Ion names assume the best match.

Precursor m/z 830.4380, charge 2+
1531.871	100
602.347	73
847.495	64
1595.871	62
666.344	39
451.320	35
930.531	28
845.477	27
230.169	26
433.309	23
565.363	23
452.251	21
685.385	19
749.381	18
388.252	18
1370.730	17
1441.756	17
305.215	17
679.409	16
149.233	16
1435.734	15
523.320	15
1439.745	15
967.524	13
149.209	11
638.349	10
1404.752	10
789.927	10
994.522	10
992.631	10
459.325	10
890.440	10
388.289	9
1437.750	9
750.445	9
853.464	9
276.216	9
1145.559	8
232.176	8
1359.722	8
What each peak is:
- y1 +K(+304.21), 451.320
- y2 +N, 565.363
- y3 +N, 679.409
- y4 +A, 750.445
- y5 +P, 847.495
- y6 +M(+15.99), 994.522
- b1 +(+304.21)-M(+15.99), 452.251
- b3 +VD, 666.344
- y1-18, 433.309
- y6-64, 930.531
- b3-64, 602.347
- b4-64, 749.381
- b8-64, 1145.559
- a2, 523.320
- a3, 638.349
- whole tag, 305.215
Suggested sequence: (+304.21)-M(+15.99)VDM(+15.99)PANNK(+304.21)
Certainty: 99%
Close rivals: none
Modifications: a TMTpro tag on the N-terminus, oxidation on M1, oxidation on M4 and a TMTpro tag on K9
Elemental formula: C57[13C]14H120N14[15N]4O22S2
Theoretical neutral mass: 1658.8617 Da
Error: -0.2 ppm
Share of listed intensity explained: 47%
Bonds covered: 7 of 8
Protein: Methyltransferase-like 26 (Mettl26, Q9DCS2)
Protein positions: 189-197
Taxon: Mus musculus

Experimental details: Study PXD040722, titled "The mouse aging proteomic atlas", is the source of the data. Organism: Mus musculus. Recorded for this sample: strain: C57BL/6J; genotype: wild type; mixed in run: ages 6, 15, 24 and 30 months. Protease: trypsin. Instrument: Orbitrap Fusion Lumos.